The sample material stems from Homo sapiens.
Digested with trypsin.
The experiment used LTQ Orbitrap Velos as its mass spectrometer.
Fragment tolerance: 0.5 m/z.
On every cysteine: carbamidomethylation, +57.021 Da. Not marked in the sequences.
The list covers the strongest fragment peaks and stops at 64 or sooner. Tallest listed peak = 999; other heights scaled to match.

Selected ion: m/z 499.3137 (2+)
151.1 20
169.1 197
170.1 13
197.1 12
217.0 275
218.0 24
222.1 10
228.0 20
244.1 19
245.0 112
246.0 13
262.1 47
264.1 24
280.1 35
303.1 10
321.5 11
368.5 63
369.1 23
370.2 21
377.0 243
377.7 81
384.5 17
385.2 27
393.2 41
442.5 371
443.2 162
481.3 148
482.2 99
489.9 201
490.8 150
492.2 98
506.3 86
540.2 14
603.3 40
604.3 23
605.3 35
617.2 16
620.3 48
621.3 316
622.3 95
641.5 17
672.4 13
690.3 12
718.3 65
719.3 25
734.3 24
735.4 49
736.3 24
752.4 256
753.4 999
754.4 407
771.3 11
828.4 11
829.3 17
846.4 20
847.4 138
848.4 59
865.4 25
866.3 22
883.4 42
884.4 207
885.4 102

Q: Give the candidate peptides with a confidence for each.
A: IMK(+4)DILEK(+4) [99%]

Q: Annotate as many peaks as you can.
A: 151.1 -> y1, 280.1 -> y2, 393.2 -> y3, 506.3 -> y4, 621.3 -> y5, 753.4 -> y6, 377.7 -> y6²⁺, 884.4 -> y7, 442.5 -> y7²⁺, 245.0 -> b2, 492.2 -> b4, 605.3 -> b5, 718.3 -> b6, 847.4 -> b7, 262.1 -> y2-H2O, 603.3 -> y5-H2O, 735.4 -> y6-H2O, 228.0 -> b2-NH3, 217.0 -> a2, 622.3 -> y5 iso1, 719.3 -> b6 iso1, 754.4 -> y6 iso1, 848.4 -> b7 iso1, 885.4 -> y7 iso1

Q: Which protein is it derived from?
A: Heat shock protein HSP 90-alpha (HSP90AA1, P07900), residues 574 to 581.

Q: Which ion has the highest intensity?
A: For m/z 753.4, the assignment is y6: the last 6 residues (KDILEK), charge 1+.

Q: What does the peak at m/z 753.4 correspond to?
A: m/z 753.4 is assigned as y6, that is, the last 6 residues (KDILEK), charge 1+.